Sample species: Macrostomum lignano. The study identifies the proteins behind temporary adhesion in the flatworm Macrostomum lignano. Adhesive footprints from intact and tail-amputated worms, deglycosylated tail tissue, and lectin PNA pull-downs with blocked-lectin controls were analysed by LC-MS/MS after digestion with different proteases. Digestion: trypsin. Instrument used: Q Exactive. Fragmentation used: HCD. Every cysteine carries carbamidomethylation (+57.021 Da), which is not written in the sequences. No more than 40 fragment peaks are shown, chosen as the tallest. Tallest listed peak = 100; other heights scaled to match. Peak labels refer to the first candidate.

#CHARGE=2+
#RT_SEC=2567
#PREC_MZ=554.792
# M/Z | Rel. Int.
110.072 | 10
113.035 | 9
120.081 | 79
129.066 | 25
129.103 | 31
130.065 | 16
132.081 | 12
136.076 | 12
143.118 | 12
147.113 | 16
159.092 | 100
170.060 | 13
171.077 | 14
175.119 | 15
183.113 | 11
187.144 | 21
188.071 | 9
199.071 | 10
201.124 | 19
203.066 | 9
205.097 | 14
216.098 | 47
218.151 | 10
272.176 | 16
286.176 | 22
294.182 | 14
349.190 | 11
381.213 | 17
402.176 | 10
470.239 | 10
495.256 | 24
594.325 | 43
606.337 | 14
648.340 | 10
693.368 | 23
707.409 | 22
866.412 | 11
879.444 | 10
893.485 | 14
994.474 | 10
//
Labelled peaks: y1 +K (147.113), y2 +F (294.182), y3 +S (381.213), y4 +N (495.256), y5 +V (594.325), y6 +I (707.409), y7 +W (893.485), b2 +TN (216.098), b3 +W (402.176), y1-H2O (129.103), b2-NH3 (199.071), Imm-F (120.081), Imm-W (159.092)
Proposed sequence: TNWIVNSFK - high
Formula: C52H77N13O14
Calculated mass: 1107.5713 Da
Matched intensity: 54%
Backbone bonds with an ion: 7 of 8
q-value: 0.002
Cleavage: one end was not made by the enzyme